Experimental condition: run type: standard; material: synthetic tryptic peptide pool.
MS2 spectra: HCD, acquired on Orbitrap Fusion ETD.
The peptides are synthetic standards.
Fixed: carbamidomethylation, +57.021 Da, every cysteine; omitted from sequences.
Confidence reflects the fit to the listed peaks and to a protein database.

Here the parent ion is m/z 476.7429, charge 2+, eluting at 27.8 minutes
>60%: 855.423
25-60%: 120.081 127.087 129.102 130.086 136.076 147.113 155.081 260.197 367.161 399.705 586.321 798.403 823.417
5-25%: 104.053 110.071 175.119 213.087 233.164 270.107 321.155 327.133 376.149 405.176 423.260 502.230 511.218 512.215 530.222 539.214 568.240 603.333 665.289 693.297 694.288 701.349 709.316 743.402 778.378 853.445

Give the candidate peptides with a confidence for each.
PGPDYYLK, probability 0.99

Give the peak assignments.
855.42 is y7; 147.11 is y1; 798.40 is y6; 155.08 is b2; 136.08 is Imm-Y; 129.10 is y1-H2O; 399.71 is y6 2+; 130.09 is y1-NH3; 586.32 is y4; 367.16 is b4; 260.20 is y2; 127.09 is a2; 530.22 is b5; 376.15 is internal PDY; 423.26 is y3; 701.35 is y5; 213.09 is internal PD; 539.21 is internal PDYY; 270.11 is internal GPD; 512.22 is b5-H2O; 327.13 is internal YY; 502.23 is a5

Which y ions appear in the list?
y1, y2, y3, y4, y5, y6 and y7.

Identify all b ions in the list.
b2, b4 and b5.

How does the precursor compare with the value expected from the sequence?
Calculated m/z: 476.7424; error: +1.1 ppm.